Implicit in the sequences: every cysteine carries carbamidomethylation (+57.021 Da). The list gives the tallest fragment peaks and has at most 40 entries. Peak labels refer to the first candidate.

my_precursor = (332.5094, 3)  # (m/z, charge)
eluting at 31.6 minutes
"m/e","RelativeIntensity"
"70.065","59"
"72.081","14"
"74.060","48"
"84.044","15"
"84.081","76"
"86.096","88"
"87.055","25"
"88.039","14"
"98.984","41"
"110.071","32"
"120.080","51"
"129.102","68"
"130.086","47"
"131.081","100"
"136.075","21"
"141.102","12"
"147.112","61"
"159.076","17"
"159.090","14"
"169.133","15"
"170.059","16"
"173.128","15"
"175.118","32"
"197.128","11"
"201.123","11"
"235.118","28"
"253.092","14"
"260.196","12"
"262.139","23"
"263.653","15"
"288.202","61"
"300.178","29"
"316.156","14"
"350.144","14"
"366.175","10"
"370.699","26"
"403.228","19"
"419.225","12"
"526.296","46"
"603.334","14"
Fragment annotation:
m/z 147.112: y1 +K
m/z 74.060: y1 2+
m/z 262.139: y2 +D
m/z 603.334: y5 +DLI
m/z 370.699: y6 2+ +H
m/z 419.225: y7 2+ +P
m/z 159.076: b2 +SA
m/z 129.102: y1-H2O
m/z 130.086: y1-NH3
m/z 131.081: a2
m/z 235.118: internal PH
m/z 253.092: internal HD
m/z 350.144: internal PHD
m/z 366.175: internal HDL
m/z 70.065: immonium P
m/z 84.081: immonium K-NH3
m/z 86.096: immonium L/I
m/z 88.039: immonium D
m/z 110.071: immonium H
Putative peptide: SAPHDLIDK
How sure: confident
Competing matches: none in contention
PTMs: none; Chemical formula: C43H70N12O15; Precursor error: -2.0 ppm; Share of listed intensity explained: 60%; Cleavages seen: 5 of 8; Protein match: Large ribosomal subunit protein uL11 (MEDL_23283, A0A8S3RQP1); Protein's organism: Mytilus edulis; Neutral mass: 994.506 Da; Order not fixed by the main ion series: S1-A2, D5-I7

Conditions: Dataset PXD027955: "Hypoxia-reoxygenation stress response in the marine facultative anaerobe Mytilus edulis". The analysed material came from Mytilus edulis. The sample: material: digestive gland mitochondria; extract: phosphoprotein enrichment; treatment: hypoxia-reoxygenation (10 min anoxia, 15 min reoxygenation). Digestion of the proteins employed trypsin. Recorded on Q Exactive.